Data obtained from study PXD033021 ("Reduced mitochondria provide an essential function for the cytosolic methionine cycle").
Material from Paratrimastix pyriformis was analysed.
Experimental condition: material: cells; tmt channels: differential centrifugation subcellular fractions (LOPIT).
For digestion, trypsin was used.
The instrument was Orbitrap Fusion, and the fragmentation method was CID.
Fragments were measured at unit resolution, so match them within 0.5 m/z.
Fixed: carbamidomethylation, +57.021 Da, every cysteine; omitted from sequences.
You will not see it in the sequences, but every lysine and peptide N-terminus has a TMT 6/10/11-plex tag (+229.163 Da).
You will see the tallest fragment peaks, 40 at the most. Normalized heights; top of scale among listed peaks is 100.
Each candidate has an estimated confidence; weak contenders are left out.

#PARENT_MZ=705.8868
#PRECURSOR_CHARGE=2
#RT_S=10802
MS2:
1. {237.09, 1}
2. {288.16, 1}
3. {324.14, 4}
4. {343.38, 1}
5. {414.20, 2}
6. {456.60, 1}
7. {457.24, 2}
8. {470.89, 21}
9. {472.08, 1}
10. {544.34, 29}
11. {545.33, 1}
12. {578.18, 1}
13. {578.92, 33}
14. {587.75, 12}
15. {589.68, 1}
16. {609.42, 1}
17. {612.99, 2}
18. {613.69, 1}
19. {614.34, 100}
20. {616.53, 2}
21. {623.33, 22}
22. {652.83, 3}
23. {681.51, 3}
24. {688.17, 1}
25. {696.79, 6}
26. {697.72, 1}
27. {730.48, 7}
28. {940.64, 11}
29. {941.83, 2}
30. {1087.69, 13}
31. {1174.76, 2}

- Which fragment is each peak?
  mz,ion
324.14,y3
681.51,y6
696.79,parent-H2O(2+)
730.48,b4
940.64,b6
941.83,b6 M+1
1087.69,b7
1174.76,b8

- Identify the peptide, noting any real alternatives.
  {"LLCNPIFSAF": 0.99}

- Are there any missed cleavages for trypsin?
  No missed cleavages.

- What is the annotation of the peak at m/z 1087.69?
  Identity of m/z 1087.69: b7 - the first 7 residues (LLCNPIF), charge 1+.

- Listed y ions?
  y3 and y6.